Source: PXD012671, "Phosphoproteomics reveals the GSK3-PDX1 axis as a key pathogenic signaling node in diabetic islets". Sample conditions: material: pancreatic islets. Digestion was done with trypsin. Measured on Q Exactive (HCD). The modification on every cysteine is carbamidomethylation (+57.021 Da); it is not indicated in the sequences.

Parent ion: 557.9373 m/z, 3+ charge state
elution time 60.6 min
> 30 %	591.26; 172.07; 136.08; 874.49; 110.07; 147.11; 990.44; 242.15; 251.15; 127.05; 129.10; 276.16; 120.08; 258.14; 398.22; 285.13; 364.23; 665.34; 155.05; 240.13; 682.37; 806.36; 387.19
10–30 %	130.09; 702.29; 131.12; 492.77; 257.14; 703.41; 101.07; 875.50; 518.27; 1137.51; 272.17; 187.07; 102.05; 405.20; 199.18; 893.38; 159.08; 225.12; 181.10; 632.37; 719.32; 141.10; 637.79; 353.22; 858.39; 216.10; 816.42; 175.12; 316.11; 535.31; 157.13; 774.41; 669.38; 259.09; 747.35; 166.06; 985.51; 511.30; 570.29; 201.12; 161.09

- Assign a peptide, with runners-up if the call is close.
  GNLLHFPSSQGEEEK, probability 0.99

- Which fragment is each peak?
    147.11 y1
  276.16 y2
  405.20 y3
  591.26 y5
  719.32 y6
  806.36 y7
  893.38 y8
  990.44 y9
  1137.51 y10
  637.79 y11(2+)
  172.07 b2
  682.37 b6
  129.10 y1-H2O
  130.09 y1-NH3
  258.14 y2-H2O
  387.19 y3-H2O
  702.29 y6-NH3
  155.05 b2-NH3
  518.27 b5-NH3
  665.34 b6-NH3
  159.08 int. GE-CO
  187.07 int. GE
  216.10 int. SQ
  251.15 int. LH
  259.09 int. EE
  316.11 int. GEE
  364.23 int. LLH
  398.22 int. LHF
  511.30 int. LLHF
  101.07 immonium Q
  102.05 immonium E
  110.07 immonium H
  120.08 immonium F

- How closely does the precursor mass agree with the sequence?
  Against the calculated m/z of 557.9373, the error is 0.0 ppm.

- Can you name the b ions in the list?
  b2 and b6.

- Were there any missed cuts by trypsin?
  There are none.